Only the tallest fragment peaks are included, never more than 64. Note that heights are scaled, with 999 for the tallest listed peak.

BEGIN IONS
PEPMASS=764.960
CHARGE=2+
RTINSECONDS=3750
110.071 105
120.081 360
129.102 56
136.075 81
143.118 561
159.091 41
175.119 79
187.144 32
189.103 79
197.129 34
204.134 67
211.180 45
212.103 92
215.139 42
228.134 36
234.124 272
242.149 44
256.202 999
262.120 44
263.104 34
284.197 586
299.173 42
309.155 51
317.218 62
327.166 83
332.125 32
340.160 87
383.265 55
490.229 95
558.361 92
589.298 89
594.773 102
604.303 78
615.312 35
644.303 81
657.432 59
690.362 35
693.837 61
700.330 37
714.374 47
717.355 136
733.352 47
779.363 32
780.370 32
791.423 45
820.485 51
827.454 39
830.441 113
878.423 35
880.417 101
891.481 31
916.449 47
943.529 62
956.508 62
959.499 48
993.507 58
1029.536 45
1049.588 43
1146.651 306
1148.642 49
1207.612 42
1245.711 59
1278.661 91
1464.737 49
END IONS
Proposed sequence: [Carbamidomethyl]-LLVPTQYVGAIIGK, probability 65%
Observed mass: 1527.905 Da
Fragment assignments:
- y1-H2O, 129.10
- Y immonium, 136.08
- a1, 143.12
- int(VP), 197.13
- y2, 204.13
- int(VGA), 228.13
- int(GAI), 242.15
- a2, 256.20
- b2, 284.20
- int(PTQ-H2O), 309.16
- y3, 317.22
- int(PTQ), 327.17
- b3, 383.27
- int(PTQY), 490.23
- y6, 558.36
- int(PTQYV), 589.30
- y7, 657.43
- y8, 820.49
- y11, 1146.65
- y12, 1245.71

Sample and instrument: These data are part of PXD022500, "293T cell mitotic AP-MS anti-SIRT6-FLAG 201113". The sample is from Homo sapiens. Sample conditions: strain: HEK293T; material: cells; treatment: paclitaxel (mitotic arrest); time: mitosis; medium: DMEM with 10% fetal bovine serum; extract: anti-FLAG immunoprecipitation, in-gel digest. Enzyme: trypsin. Precursors were fragmented using HCD; instrument: Q Exactive HF.